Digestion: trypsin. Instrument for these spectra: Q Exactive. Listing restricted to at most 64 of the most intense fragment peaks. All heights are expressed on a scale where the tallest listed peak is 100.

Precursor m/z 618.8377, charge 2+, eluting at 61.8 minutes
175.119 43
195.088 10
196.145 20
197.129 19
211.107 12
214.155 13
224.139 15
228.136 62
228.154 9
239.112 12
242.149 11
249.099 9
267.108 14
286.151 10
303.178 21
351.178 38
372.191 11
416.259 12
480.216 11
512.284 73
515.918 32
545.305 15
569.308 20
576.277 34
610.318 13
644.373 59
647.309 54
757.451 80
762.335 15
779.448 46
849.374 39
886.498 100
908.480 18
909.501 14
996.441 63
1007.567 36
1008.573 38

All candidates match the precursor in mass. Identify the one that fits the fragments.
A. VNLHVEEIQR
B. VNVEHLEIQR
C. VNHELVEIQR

C - VNHELVEIQR.

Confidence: almost certain
Peak annotations:
mz,ion
175.12,y1
239.11,internal HE-28
249.10,internal HE-18
267.11,internal HE
286.15,y2-17
303.18,y2
351.18,b3
416.26,y3
480.22,b4
512.28,y8^2
545.31,y4
569.31,y9^2
576.28,b5-17
610.32,precursor-17^2
644.37,y5
757.45,y6
886.50,y7
Likely also present: QLFSDASGEQR (2+, m/z 619.29): b2 242.15, y6 647.31, y7 762.34, y8 849.37, y9 996.44